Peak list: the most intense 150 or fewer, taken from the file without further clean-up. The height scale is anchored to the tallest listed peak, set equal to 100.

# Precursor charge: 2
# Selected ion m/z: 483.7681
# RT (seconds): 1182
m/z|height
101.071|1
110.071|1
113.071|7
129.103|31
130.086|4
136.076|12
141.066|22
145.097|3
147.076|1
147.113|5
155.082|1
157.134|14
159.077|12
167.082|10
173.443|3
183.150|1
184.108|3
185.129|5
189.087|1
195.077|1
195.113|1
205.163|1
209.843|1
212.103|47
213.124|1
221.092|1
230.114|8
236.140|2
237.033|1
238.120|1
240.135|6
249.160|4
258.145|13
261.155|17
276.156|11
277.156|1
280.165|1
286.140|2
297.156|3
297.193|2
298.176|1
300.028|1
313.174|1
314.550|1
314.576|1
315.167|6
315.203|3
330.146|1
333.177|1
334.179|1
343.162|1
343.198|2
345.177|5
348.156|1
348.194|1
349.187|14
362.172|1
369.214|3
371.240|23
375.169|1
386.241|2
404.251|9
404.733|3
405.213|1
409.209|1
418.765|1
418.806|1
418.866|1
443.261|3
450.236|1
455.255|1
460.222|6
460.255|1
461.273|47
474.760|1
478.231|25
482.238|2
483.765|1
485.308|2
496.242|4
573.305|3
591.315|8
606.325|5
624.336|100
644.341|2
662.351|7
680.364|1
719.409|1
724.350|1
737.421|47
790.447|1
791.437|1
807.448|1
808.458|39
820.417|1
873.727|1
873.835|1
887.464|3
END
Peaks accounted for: 147.113 y1 +K | 276.156 y2 +E | 404.251 y3 +K | 461.273 y4 +G | 624.336 y5 +Y | 737.421 y6 +L | 369.214 y6++ | 808.458 y7 +A | 404.733 y7++ | 455.255 y8++ +T | 159.077 b2 +GT | 230.114 b3 +A | 343.198 b4 +L | 820.417 b8 | 129.103 y1-H2O | 130.086 y1-NH3 | 258.145 y2-H2O | 386.241 y3-H2O | 443.261 y4-H2O | 606.325 y5-H2O | 719.409 y6-H2O | 790.447 y7-H2O | 791.437 y7-NH3 | 141.066 b2-H2O | 212.103 b3-H2O | 315.203 a4 | 474.760 parent-H2O++ | 483.765 parent++ | 157.134 internal AL-CO | 185.129 internal AL | 221.092 internal YG | 249.160 internal LY-CO | 277.156 internal LY | 297.156 internal GKE-H2O | 315.167 internal GKE | 334.179 internal LYG | 348.194 internal ALY | 349.187 internal YGK | 405.213 internal ALYG | 478.231 internal YGKE | 136.076 imm Y
Call: GTALYGKEK
Chance of being right: 0.99
PTMs: none; Theoretical neutral mass: 965.5182 Da; Backbone bonds with an ion: 8 of 8; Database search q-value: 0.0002; Species: Homo sapiens; Residues the ladder does not order: none

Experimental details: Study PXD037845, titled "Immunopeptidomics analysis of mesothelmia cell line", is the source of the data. The sample was taken from Homo sapiens. No protease was added before measurement. Mass spectrometer: Orbitrap Fusion.